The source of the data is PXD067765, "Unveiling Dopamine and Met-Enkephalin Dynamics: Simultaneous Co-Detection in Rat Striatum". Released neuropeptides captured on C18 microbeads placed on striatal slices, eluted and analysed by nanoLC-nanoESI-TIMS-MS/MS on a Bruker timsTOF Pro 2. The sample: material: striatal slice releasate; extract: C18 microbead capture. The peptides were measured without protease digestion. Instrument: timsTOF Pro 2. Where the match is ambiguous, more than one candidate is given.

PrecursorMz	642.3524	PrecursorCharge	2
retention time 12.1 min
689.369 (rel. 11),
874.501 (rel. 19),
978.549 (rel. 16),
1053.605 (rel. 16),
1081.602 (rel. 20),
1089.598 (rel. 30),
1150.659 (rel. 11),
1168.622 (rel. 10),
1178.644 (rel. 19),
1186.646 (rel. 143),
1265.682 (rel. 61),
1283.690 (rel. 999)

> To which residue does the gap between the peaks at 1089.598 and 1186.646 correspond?
The residue mass of proline (P) is 97.053, which matches the gap of 97.048.

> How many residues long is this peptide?
13 amino acid residues.

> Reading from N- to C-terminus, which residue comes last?
Serine, written S.

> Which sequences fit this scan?
1. PPSQGKGRGLSLS [99%]

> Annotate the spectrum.
689.37 = y7, 874.50 = y9, 978.55 = b10, 1089.60 = y11, 1150.66 = a12, 1168.62 = y12-18, 1178.64 = b12, 1186.65 = y12, 1283.69 = precursor

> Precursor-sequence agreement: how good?
The theoretical value, m/z 642.3570, yields a relative error of -7.1 ppm.

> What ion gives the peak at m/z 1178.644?
m/z: 1178.644 | Ion: b12 | Description: the first 12 residues (PPSQGKGRGLSL), charge 1+